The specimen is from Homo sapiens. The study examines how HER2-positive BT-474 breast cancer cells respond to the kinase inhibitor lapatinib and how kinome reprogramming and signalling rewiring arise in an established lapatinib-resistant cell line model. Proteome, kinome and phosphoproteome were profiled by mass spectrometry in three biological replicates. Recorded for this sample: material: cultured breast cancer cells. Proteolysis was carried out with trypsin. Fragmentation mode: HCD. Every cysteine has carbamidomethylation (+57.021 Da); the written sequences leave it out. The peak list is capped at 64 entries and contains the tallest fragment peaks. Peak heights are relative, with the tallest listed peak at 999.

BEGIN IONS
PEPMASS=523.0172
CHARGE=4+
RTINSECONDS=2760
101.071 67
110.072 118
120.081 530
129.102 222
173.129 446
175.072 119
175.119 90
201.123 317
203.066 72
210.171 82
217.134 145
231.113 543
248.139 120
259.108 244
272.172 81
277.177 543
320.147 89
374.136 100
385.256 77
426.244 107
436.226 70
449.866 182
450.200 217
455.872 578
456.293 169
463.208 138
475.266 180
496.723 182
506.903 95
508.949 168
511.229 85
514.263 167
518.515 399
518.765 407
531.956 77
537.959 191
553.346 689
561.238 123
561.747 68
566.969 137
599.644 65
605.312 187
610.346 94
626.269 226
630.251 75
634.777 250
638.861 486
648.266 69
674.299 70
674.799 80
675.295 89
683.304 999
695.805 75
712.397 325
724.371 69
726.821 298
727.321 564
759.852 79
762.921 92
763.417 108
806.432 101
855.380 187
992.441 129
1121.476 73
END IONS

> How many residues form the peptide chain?
Length: 19 residues.

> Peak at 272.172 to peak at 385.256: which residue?
The gap comes to 113.084. The residue that fits is leucine or isoleucine (L/I), residue mass 113.084.

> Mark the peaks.
ion	m/z
y1 +R	175.119
y2 +P	272.172
y3 +L	385.256
y4 +A	456.293
y5 +P	553.346
y5++	277.177
y11++	610.346
y12++ +G	638.861
y12+++	426.244
y13++ +F	712.397
y13+++	475.266
y14++ +T	762.921
y14+++	508.949
y15++ +S	806.432
y15+++	537.959
y16+++ +S	566.969
y17+++ +D	605.312
b2-NH3	259.108
b3-NH3	374.136
b6-H2O	648.266
b13-H2O++	695.805
b14-H2O++	759.852
a1	101.071
a2	248.139
precursor-H2O++++	518.515
precursor-NH3++++	518.765
internal SS	175.072
internal DS	203.066
immonium H	110.072
immonium F	120.081
y14++ isotope	763.417

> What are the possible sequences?
QFDSSTFGGHKSEKPALPR [high]

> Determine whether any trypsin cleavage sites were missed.
Yes, 1: after K11.

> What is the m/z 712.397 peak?
For m/z 712.397, the assignment is y13++: the last 13 residues (FGGHKSEKPALPR), charge 2+.

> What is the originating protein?
Tyrosine-protein kinase ABL1 (ABL1, P00519), residues 746 to 764.

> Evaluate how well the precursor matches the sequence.
Theoretical m/z = 523.0170, thus error = +0.4 ppm.